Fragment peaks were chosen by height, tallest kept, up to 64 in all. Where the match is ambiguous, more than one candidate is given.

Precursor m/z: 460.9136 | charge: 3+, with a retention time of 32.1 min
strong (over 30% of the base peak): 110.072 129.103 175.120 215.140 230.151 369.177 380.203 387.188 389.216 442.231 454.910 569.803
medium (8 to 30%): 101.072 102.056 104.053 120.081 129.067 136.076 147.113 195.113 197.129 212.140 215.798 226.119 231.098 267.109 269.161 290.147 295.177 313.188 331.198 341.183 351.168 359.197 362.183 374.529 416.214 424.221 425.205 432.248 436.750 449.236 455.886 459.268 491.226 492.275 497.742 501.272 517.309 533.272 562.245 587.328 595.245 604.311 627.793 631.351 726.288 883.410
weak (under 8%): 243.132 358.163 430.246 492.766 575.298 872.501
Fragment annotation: 175.120 (y1) | 290.147 (y2) | 389.216 (y3) | 195.113 (y3^2) | 517.309 (y4) | 631.351 (y5) | 380.203 (y6^2) | 872.501 (y7) | 436.750 (y7^2) | 501.272 (y8^2) | 569.803 (y9^2) | 243.132 (b2) | 492.275 (y8-18^2) | 492.766 (y8-17^2) | 362.183 (b3-18) | 491.226 (b4-18) | 604.311 (b5-18) | 102.056 (a1) | 215.140 (a2) | 454.910 (prec-18^3) | 101.072 (immonium Q) | 110.072 (immonium H)
Peptide: EIHELQNKVDR
Confidence in the match: 99%
Lower-ranked matches: nothing close
Formula: C58H97N19O20 | Calculated monoisotopic mass: 1379.7157 Da | Error: +2.3 ppm | Cleavages seen: 9 of 10 | From protein: Afadin (Afdn, Q9QZQ1)

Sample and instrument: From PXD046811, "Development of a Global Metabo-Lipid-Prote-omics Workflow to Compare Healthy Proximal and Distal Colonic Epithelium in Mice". Material from Mus musculus was analysed. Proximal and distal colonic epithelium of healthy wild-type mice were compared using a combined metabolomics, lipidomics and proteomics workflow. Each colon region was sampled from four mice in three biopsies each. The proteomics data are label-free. Conditions of this sample: genotype: wild type; health: healthy. The proteins underwent trypsin digestion. Fragmentation: HCD; instrument: Q Exactive HF-X.